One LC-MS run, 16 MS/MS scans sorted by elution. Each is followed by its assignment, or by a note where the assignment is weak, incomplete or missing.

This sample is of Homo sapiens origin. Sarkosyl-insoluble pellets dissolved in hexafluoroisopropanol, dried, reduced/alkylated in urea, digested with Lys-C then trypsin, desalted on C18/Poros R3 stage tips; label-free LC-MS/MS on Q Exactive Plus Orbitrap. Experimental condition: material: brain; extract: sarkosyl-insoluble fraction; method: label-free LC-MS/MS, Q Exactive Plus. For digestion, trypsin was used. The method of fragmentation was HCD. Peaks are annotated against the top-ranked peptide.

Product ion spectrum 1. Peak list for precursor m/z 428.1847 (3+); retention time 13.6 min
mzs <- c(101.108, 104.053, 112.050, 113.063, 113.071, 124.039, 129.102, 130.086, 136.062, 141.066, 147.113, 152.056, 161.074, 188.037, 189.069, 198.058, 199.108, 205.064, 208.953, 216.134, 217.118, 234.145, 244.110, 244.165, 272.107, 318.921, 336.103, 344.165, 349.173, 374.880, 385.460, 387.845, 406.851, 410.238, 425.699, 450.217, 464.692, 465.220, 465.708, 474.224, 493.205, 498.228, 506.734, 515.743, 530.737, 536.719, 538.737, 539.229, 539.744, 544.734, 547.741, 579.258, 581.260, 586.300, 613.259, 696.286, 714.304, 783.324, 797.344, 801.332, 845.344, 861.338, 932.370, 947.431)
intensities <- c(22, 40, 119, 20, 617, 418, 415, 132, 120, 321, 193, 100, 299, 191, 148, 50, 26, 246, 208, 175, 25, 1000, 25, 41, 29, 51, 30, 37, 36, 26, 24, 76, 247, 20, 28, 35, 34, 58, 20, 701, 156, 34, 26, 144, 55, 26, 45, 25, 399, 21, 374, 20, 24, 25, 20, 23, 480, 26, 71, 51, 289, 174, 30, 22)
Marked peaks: 101.108: imm K, 104.053: imm M, 129.102: y1-H2O+, 130.086: y1-NH3+, 141.066: b2-CH4SO+, 147.113: y1+, 205.064: b2+, 216.134: y2-H2O+, 217.118: y2-NH3+, 234.145: y2+, 272.107: b3-CH4SO+, 336.103: b3+, 349.173: y3+, 406.851: p-CH4SO+++, 425.699: y7++, 450.217: y4+, 465.220: y8-H2O++, 465.708: y8-NH3++, 474.224: y8++, 498.228: int(PRDE), 530.737: y9-H2O++, 539.744: y9++, 579.258: y5+, 581.260: y10-CH4SO++, 613.259: y10++, 714.304: int(PRDETD), 947.431: y8+
Suggested sequence: GM[+15.9949]MPRDETDSK
Estimated confidence: 85%
Other possibilities: GMM[+15.9949]PRDETDSK, 15%
The doubt is over which residue is modified.
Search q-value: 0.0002

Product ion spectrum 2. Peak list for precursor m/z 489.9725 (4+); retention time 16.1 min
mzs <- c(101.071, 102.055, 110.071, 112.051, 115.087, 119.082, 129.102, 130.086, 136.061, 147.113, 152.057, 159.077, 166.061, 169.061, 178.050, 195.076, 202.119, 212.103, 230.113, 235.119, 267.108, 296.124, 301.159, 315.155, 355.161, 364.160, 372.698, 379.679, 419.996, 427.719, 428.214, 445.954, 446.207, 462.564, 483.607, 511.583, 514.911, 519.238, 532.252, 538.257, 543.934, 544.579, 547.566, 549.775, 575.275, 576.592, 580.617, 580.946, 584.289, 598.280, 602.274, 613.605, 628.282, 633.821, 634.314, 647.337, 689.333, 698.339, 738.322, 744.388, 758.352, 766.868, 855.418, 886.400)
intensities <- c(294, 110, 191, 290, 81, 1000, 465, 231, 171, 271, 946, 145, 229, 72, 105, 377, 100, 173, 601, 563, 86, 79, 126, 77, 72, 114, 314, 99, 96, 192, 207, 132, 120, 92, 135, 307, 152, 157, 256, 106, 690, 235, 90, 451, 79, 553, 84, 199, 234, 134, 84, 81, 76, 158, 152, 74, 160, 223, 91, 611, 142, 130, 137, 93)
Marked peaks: 101.071: imm Q, 102.055: imm E, 110.071: imm H, 129.102: y1-H2O+, 130.086: y1-NH3+, 147.113: y1+, 202.119: a2+, 212.103: b2-H2O+, 230.113: b2+, 355.161: int(PEQ), 364.160: int(PHE), 372.698: y6++, 427.719: y7-H2O++, 428.214: y7-NH3++, 519.238: y4+, 549.775: y9++, 576.592: y14+++, 584.289: y10-H3PO4++, 598.280: int(PKDQE), 633.821: y11-H3PO4++, 647.337: y5+, 698.339: y12-H3PO4++, 738.322: y12-H2O++, 744.388: y6+, 766.868: y13-H3PO4++, 855.418: y7-NH3+
Suggested sequence: TQPHEVS[+79.9663]PEQPKDQEK
Estimated confidence: 98%
Other possibilities: none
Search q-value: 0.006

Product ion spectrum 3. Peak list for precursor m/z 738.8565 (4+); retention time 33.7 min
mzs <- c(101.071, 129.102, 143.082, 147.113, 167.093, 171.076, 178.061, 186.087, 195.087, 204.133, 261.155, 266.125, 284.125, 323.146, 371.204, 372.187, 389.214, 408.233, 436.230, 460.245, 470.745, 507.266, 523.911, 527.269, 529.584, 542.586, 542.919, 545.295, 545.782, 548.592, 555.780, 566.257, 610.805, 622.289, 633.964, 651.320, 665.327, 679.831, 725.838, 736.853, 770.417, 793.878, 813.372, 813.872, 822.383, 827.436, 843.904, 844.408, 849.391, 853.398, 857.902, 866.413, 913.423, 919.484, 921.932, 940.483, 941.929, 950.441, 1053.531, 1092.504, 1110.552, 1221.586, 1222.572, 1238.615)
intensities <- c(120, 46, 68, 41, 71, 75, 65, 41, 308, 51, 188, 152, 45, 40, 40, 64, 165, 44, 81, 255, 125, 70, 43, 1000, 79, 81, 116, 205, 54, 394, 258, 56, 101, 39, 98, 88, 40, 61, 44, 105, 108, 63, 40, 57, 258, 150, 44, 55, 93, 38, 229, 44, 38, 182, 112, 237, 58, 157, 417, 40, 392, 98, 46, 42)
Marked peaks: 101.071: imm Q, 129.102: y1-H2O+, 143.082: int(P[+15.9949]G-CO), 147.113: y1+, 167.093: a2+, 171.076: int(P[+15.9949]G), 186.087: int(QG), 195.087: b2+, 204.133: y2+, 261.155: y3+, 266.125: b3+, 284.125: int(GP[+15.9949]P[+15.9949]), 323.146: b4+, 371.204: y4-H2O+, 372.187: y4-NH3+, 389.214: y4+, 408.233: a5+, 436.230: b5+, 460.245: b11++, 470.745: y10++, 507.266: b6+, 527.269: y11++, 529.584: b18+++, 548.592: b19+++, 555.780: y12++, 566.257: int(P[+15.9949]P[+15.9949]GPQG), 633.964: b22+++, 651.320: b15++, 679.831: b16++, 736.853: b17++, 770.417: y8+, 793.878: b18++, 813.372: b19-H2O++, 813.872: b19-NH3++, 822.383: b19++, 827.436: y9+, 849.391: b20-NH3++, 857.902: b20++, 913.423: b21-NH3++, 919.484: b11+, 921.932: b21++, 940.483: y10+, 941.929: b22-NH3++, 950.441: b22++, 1053.531: y11+, 1110.552: y12+, 1221.586: y13-NH3+, 1238.615: y13+
Suggested sequence: GHAGLAGARGAP[+15.9949]GPDGNNGAQGP[+15.9949]P[+15.9949]GPQGVQGGK
Estimated confidence: 65%
Other possibilities: none

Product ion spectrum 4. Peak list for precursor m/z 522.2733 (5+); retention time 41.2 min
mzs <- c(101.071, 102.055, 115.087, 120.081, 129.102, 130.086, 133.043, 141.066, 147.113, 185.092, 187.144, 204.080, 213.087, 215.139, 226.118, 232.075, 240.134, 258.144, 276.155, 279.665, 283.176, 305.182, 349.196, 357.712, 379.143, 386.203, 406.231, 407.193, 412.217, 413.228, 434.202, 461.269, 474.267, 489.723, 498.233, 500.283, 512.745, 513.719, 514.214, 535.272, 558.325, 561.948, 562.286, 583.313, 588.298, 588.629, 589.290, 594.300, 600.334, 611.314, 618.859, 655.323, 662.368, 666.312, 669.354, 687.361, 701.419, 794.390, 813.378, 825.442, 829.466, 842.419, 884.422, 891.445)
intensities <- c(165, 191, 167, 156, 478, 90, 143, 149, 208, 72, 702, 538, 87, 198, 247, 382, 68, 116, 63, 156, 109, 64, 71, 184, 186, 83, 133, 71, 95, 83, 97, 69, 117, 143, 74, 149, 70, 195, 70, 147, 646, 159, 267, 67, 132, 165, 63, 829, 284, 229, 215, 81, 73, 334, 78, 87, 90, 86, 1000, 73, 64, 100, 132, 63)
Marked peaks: 101.071: imm Q, 102.055: imm E, 129.102: y1-H2O+, 130.086: y1-NH3+, 133.043: imm C(cam), 147.113: y1+, 187.144: a2+, 215.139: b2+, 258.144: y2-H2O+, 276.155: y2+, 279.665: y5++, 283.176: int(PGK), 349.196: b6++, 386.203: int(KEQ), 412.217: int(AKPD), 413.228: b7++, 461.269: y4+, 558.325: y5+, 561.948: y15+++, 562.286: y15+++ isotope, 583.313: b5-NH3+, 594.300: y16+++, 600.334: b5+, 655.323: int(PPC[+57.0215]TAK), 666.312: int(PDQVEP), 669.354: y6-H2O+, 687.361: y6+, 825.442: b7+, 842.419: y15++
Suggested sequence: TIKEQPQPPC[+57.0215]TAKPDQVEPGKEK as its M+2 isotope
Estimated confidence: 90%
Other possibilities: none
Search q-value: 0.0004

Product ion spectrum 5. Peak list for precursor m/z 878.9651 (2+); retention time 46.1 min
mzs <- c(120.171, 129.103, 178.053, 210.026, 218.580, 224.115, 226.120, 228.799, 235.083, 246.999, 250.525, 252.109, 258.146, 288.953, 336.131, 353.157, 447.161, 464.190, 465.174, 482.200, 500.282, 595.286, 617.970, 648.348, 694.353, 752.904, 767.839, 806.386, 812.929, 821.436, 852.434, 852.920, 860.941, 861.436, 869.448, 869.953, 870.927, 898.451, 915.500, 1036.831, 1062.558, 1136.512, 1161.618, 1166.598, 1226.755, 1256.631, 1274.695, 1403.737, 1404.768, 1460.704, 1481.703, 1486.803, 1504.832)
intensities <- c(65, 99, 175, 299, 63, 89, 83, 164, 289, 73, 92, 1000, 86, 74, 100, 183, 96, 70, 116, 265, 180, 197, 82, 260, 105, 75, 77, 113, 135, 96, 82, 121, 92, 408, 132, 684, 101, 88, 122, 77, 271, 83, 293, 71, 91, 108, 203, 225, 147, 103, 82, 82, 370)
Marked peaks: 129.103: y1-H2O+, 224.115: a2+, 226.120: int(PQ), 235.083: b2-NH3+, 252.109: b2+, 258.146: y2-NH3+, 336.131: b3-NH3+, 353.157: b3+, 464.190: b4-H2O+, 465.174: b4-NH3+, 482.200: b4+, 500.282: y4+, 595.286: b5+, 694.353: b6+, 752.904: y13++, 812.929: y14-NH3++, 821.436: y14++, 869.448: p-H2O++, 869.953: p-NH3++, 915.500: y8+, 1062.558: y9+, 1161.618: y10+, 1256.631: b11+, 1403.737: y12+, 1486.803: y13-H2O+, 1504.832: y13+
Suggested sequence: NHTEIVFARTSPQQK as its M+1 isotope
Estimated confidence: 99%
Other possibilities: none
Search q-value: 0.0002

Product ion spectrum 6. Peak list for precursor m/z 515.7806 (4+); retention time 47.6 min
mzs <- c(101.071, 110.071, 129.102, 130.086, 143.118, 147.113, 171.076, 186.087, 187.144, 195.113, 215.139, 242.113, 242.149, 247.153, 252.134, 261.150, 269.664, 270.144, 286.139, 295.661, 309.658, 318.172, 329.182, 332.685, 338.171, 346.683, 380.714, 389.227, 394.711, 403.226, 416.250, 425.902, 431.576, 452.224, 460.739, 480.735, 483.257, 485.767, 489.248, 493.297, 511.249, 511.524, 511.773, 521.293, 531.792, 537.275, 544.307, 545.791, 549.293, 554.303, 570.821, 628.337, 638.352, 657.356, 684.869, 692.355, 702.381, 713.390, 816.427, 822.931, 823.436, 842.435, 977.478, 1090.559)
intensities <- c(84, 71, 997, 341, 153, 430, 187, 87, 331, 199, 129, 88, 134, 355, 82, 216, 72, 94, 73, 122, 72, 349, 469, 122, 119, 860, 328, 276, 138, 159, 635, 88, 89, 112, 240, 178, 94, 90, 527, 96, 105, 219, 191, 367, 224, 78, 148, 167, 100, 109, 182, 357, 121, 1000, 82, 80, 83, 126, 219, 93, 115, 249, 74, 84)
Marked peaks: 101.071: imm Q, 110.071: imm H, 129.102: y1-H2O+, 130.086: y1-NH3+, 143.118: a2+, 147.113: y1+, 171.076: int(P[+15.9949]G), 186.087: int(GQ), 242.113: int(QP[+15.9949]), 261.150: b5++, 270.144: int(P[+15.9949]GV), 286.139: int(GLD), 309.658: b6-NH3++, 318.172: b6++, 329.182: y7++, 338.171: b7-NH3++, 346.683: b7++, 394.711: b8-NH3++, 403.226: b8++, 416.250: y4+, 425.902: b13+++, 452.224: b9-NH3++, 460.739: b9++, 480.735: b10-NH3++, 485.767: y10++, 489.248: b10++, 493.297: a5+, 511.249: int(P[+15.9949]GAP[+15.9949]GV), 511.524: p-NH3++++, 511.773: p-NH3++++ isotope, 521.293: b5+, 537.275: b11-NH3++, 544.307: y6+, 545.791: b11++, 570.821: y12++, 628.337: y13++, 638.352: b13++, 657.356: y7+, 684.869: y14++, 692.355: b7+, 702.381: b14++, 713.390: y15++, 822.931: b17++, 823.436: b17++ isotope, 842.435: y9+
Suggested sequence: GIRGHNGLDGLKGQP[+15.9949]GAP[+15.9949]GVK
Estimated confidence: 75%
Other possibilities: none

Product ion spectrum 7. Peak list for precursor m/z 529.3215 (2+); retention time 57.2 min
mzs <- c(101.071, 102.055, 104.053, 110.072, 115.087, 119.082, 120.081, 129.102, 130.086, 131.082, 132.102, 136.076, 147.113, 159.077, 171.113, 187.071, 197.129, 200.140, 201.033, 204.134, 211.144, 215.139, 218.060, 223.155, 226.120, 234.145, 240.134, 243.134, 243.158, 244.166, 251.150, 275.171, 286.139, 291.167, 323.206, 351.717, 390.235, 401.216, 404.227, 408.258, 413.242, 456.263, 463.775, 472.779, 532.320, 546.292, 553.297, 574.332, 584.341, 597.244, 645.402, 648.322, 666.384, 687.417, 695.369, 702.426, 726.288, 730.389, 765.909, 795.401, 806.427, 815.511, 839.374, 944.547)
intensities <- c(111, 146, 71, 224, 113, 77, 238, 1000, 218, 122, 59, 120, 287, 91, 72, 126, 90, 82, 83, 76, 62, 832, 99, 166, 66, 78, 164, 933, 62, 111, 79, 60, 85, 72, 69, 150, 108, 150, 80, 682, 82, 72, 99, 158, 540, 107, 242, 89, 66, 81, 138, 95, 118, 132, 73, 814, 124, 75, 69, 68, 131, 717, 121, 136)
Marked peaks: 101.071: imm Q, 102.055: imm E, 129.102: y1-H2O+, 130.086: y1-NH3+, 147.113: y1+, 171.113: int(LG), 215.139: a2+, 243.134: b2+, 323.206: y5++, 351.717: y6++, 408.258: y7++, 413.242: b4+, 463.775: y8-H2O++, 472.779: y8++, 532.320: y4+, 645.402: y5+, 702.426: y6+, 815.511: y7+, 944.547: y8+
Suggested sequence: LELGITQRK
Estimated confidence: 99%
Other possibilities: none
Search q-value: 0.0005

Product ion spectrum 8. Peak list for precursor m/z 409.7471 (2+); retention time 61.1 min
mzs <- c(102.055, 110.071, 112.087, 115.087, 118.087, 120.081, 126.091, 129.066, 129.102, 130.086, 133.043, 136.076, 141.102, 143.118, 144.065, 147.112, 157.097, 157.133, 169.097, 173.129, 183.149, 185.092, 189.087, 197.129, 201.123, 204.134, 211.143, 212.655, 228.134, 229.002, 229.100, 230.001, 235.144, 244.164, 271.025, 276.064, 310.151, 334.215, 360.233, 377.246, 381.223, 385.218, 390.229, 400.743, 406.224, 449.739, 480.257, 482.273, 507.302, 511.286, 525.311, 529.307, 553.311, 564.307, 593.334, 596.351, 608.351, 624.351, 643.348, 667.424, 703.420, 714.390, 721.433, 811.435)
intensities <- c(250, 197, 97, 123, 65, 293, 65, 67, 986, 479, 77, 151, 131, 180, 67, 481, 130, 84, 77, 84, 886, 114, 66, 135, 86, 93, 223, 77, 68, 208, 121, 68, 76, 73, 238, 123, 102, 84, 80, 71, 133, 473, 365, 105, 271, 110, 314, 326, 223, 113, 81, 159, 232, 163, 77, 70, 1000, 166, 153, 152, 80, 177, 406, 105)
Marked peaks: 112.087: imm R-NH3, 120.081: imm F, 129.102: y1-H2O+, 130.086: y1-NH3+, 147.112: y1+, 183.149: a2+, 211.143: b2+, 360.233: y3+, 400.743: p-H2O++, 507.302: y4+, 608.351: y5+, 703.420: y6-H2O+, 721.433: y6+
Suggested sequence: PLTFGRK
Estimated confidence: 99%
Other possibilities: none
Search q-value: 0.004

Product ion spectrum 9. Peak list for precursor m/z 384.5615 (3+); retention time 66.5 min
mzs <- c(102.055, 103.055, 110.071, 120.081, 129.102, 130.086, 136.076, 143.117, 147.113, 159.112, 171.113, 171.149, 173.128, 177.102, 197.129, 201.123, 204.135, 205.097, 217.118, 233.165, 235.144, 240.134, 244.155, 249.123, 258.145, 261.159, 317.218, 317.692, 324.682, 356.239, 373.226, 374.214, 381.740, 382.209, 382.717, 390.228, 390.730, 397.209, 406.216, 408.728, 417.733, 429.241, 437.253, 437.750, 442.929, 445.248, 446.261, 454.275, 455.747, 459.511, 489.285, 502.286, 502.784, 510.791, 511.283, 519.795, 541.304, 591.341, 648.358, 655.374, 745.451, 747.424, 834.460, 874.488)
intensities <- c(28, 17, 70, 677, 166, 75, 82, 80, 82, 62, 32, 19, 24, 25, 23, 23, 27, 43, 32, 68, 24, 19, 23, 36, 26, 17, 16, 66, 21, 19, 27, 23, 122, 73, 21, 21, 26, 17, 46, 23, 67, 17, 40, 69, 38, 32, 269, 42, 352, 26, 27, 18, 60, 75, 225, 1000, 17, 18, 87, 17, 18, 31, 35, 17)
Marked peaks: -
Suggested sequence: unidentified

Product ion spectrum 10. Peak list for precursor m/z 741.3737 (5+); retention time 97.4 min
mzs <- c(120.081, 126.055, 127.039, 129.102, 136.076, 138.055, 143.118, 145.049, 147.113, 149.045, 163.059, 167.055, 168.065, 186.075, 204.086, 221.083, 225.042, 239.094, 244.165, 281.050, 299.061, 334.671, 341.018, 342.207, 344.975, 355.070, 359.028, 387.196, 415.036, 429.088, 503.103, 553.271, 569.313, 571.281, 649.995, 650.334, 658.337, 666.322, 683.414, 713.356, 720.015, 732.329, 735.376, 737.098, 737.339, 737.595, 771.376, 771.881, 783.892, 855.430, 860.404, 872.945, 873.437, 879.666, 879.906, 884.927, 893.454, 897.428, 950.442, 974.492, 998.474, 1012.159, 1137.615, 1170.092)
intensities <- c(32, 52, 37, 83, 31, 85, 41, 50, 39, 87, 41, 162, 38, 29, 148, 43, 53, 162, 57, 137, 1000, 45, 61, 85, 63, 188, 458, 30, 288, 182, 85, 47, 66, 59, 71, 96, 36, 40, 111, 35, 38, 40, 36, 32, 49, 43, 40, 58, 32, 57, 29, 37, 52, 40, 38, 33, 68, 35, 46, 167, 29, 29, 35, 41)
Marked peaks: 129.102: y1-H2O+, 147.113: y1+, 244.165: y2+, 334.671: b7++, 342.207: y7++, 387.196: b4+, 553.271: b6-H2O+, 569.313: y13++, 571.281: b6+, 650.334: b7-H2O+, 683.414: y7+, 872.945: y18++, 1137.615: y13+, 1170.092: y23++
Suggested sequence: GNKSPSPPDGSPAATPEIRVN[+0.9840]HEPEPAGGATPGATLPK
Estimated confidence: 40%
Other possibilities: GNKSPSPPDGSPAATPEIRVNHEPEPAGGATPGATLPK as its M+1 isotope, 20%
A deamidated peptide is hard to tell from a heavier isotope of the unmodified one.

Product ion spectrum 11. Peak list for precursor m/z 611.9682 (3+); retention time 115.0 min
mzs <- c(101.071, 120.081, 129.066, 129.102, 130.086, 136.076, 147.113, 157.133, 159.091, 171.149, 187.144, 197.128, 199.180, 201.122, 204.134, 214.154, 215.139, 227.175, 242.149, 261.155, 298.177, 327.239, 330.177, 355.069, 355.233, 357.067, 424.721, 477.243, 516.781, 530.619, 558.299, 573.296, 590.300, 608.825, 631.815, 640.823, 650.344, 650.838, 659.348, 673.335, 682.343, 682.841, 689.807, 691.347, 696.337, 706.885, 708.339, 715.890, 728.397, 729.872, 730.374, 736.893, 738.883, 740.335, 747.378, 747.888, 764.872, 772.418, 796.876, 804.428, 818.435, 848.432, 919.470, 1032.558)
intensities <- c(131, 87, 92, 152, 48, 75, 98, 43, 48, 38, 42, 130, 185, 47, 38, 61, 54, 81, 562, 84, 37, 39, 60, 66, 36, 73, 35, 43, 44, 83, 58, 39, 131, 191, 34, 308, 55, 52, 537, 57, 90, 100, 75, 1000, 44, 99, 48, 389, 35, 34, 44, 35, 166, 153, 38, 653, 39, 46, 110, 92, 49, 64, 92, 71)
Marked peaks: 101.071: a2+, 120.081: imm F, 129.066: b2+, 129.102: y1-H2O+, 130.086: y1-NH3+, 147.113: y1+, 187.144: int(LT-CO), 197.128: int(LT-H2O), 199.180: int(IL-CO), 204.134: y2+, 214.154: a3+, 215.139: int(LT), 227.175: int(IL), 242.149: b3+, 261.155: y3+, 327.239: a4+, 330.177: y4-H3PO4+, 355.233: b4+, 424.721: y8-H3PO4++, 477.243: y5-H3PO4+, 516.781: y10-H3PO4++, 590.300: y11-H3PO4++, 640.823: y12-H3PO4++, 689.807: y12++, 691.347: y13-H3PO4++, 708.339: y13-CH4SO++, 740.335: y13++, 747.888: y14-H3PO4++, 796.876: y14++, 804.428: y15-H3PO4++, 848.432: y8-H3PO4+, 919.470: y9-H3PO4+, 1032.558: y10-H3PO4+
Suggested sequence: GAILTTM[+15.9949]LATRNFS[+79.9663]GGK
Estimated confidence: 95%
Other possibilities: none

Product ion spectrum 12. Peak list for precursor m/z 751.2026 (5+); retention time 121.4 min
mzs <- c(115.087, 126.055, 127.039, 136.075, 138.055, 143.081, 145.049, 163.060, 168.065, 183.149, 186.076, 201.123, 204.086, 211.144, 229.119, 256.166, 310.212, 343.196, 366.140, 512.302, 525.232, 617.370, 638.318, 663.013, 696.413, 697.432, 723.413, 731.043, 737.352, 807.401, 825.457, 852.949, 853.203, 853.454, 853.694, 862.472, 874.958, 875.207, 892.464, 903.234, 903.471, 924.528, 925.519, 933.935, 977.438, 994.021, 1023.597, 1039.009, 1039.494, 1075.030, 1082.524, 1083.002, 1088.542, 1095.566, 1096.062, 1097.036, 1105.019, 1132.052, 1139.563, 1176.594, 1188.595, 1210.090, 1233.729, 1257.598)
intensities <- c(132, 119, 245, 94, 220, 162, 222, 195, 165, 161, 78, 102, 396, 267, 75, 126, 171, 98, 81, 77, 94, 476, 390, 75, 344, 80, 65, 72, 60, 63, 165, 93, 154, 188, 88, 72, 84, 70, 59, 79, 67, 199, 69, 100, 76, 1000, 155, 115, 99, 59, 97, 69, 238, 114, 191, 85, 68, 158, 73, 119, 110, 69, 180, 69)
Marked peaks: 115.087: a2+, 143.081: b2+, 201.123: y2-NH3+, 256.166: b3+, 310.212: int(PLV), 343.196: b4+, 512.302: y10++, 617.370: y12++, 696.413: y7+, 825.457: y8+, 924.528: y9+, 1023.597: y10+, 1105.019: b22++, 1210.090: b24++, 1233.729: y12+
Suggested sequence: AALSPVQEHETGRRSSSGEAGTPLVPIVVEPARPGAK as its M+1 isotope
Estimated confidence: 90%
Other possibilities: none
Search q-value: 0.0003

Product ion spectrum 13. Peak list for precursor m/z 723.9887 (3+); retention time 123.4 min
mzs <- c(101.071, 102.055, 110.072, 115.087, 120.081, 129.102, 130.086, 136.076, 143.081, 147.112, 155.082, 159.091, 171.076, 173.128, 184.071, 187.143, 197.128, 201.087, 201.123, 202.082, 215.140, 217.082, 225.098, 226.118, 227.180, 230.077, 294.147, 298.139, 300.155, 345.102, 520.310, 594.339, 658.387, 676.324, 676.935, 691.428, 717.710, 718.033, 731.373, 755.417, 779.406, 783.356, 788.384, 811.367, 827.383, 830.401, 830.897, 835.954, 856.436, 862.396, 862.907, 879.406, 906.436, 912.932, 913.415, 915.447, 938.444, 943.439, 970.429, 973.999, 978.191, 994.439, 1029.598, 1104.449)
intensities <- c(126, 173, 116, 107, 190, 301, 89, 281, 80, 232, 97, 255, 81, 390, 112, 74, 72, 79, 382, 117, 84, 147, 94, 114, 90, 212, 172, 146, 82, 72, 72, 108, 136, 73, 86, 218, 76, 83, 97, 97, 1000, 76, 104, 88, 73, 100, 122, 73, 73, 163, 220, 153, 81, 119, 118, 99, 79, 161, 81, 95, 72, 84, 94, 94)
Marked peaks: 101.071: imm Q, 102.055: imm E, 129.102: y1-H2O+, 130.086: y1-NH3+, 136.076: imm Y, 147.112: y1+, 159.091: imm W, 202.082: a2+, 230.077: b2+, 294.147: y2+, 345.102: b3+, 520.310: y4+, 830.401: y13-CH4SO++, 830.897: y13-CH4SO++ isotope, 862.396: y13++, 879.406: y7+, 912.932: y14++, 938.444: y15-CH4SO++, 970.429: y15++, 1104.449: b9+
Suggested sequence: NDDTPNRQYWDEDLLM[+15.9949]K as its M+1 isotope
Estimated confidence: 99%
Other possibilities: none
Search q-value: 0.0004

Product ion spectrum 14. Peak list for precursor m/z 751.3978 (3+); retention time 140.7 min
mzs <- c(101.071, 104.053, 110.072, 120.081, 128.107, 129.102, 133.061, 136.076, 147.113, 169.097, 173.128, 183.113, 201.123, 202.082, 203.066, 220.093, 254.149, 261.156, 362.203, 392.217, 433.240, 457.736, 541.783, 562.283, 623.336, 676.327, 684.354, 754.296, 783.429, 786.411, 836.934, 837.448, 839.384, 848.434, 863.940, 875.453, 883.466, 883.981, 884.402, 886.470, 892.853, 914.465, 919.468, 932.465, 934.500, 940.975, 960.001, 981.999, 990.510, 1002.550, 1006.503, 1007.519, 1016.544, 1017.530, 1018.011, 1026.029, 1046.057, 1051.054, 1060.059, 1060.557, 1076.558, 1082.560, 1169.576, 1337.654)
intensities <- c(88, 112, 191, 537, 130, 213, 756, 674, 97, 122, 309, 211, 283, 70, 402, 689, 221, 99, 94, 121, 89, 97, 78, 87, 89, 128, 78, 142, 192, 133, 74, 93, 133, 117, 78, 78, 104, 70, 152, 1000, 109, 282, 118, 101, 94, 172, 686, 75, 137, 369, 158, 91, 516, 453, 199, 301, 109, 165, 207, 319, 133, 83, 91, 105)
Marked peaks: 120.081: imm F, 133.061: y1+, 173.128: a2+, 183.113: b2-H2O+, 201.123: b2+, 202.082: y2-H2O+, 203.066: y2-NH3+, 220.093: y2+, 254.149: b3-H2O+, 684.354: y19+++, 883.466: y16++, 886.470: b17++, 932.465: y17-NH3++, 940.975: y17++, 960.001: b18++, 981.999: y18-NH3++, 990.510: y18++, 1016.544: b19++, 1026.029: y19++, 1051.054: b20-H2O++, 1060.059: b20++, 1060.557: b20++ isotope, 1076.558: y20++
Suggested sequence: VTAVDVSTNRSVRASIDFLSN as its M+1 isotope
Estimated confidence: 90%
Other possibilities: none
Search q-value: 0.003

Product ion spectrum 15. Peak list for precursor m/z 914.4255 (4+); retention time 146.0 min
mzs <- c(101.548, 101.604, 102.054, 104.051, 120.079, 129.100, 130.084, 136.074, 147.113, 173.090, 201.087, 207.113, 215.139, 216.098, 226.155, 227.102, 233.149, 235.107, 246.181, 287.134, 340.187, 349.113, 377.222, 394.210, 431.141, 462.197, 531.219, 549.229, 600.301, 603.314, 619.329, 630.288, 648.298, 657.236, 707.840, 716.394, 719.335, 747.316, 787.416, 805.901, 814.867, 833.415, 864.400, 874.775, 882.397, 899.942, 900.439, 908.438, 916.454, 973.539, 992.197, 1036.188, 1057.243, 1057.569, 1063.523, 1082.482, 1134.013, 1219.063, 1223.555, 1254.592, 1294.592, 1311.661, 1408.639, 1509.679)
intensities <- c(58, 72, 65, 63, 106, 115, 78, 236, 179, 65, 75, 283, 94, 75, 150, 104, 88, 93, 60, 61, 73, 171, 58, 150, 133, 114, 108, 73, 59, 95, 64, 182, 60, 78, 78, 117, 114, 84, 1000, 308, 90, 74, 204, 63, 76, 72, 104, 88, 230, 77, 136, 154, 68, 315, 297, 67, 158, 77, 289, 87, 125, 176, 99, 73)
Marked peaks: 102.054: imm E, 104.051: imm M, 129.100: y1-H2O+, 130.084: y1-NH3+, 147.113: y1+, 173.090: b2+, 603.314: y5+, 716.394: y6+, 747.316: b15++, 787.416: y7+, 973.539: y9+, 1082.482: b21++
Suggested sequence: ATSRGSNSGMDSNIDLTIVEDEEEESVALEQAQK as its M+2 isotope
Estimated confidence: 60%
Other possibilities: none

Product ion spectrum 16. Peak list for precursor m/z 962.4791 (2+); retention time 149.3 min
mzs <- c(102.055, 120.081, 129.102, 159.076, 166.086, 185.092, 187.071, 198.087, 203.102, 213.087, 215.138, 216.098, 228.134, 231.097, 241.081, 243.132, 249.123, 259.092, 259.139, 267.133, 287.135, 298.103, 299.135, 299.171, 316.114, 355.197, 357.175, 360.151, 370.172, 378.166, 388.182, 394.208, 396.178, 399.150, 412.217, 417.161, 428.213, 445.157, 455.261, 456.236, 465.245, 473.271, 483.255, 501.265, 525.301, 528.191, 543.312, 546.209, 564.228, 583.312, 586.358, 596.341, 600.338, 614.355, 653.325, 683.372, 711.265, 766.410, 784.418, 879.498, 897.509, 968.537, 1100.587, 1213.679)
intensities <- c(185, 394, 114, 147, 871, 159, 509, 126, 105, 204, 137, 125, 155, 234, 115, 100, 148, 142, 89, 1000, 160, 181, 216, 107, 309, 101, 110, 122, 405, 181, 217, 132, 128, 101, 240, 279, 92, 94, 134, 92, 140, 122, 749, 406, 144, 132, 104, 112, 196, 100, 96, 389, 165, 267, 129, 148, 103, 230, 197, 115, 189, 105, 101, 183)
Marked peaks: 102.055: imm E, 120.081: imm F, 159.076: b2+, 166.086: y1+, 187.071: int(EG), 198.087: b3-H2O+, 203.102: int(ET-CO), 213.087: int(ET-H2O), 215.138: int(TI), 216.098: b3+, 228.134: int(NL), 231.097: int(ET), 241.081: int(EE-H2O), 243.132: int(LE), 249.123: y2-H2O+, 259.092: int(EE), 259.139: a4+, 267.133: y2+, 287.135: b4+, 298.103: int(EGE-H2O), 299.171: int(LAN), 316.114: int(EGE), 357.175: int(NLE), 370.172: b5-H2O+, 378.166: y3-H2O+, 388.182: b5+, 396.178: y3+, 417.161: int(GEET), 428.213: int(ANLE), 445.157: int(EGEE), 473.271: a6+, 483.255: b6-H2O+, 501.265: b6+, 564.228: y5-H2O+, 586.358: a7+, 596.341: b7-H2O+, 614.355: b7+, 683.372: b8-H2O+, 784.418: b9-H2O+, 897.509: b10-H2O+, 968.537: b11-H2O+, 1100.587: b12+, 1213.679: b13+
Suggested sequence: ASGATILSTLANLEGEETF
Estimated confidence: 99%
Other possibilities: none
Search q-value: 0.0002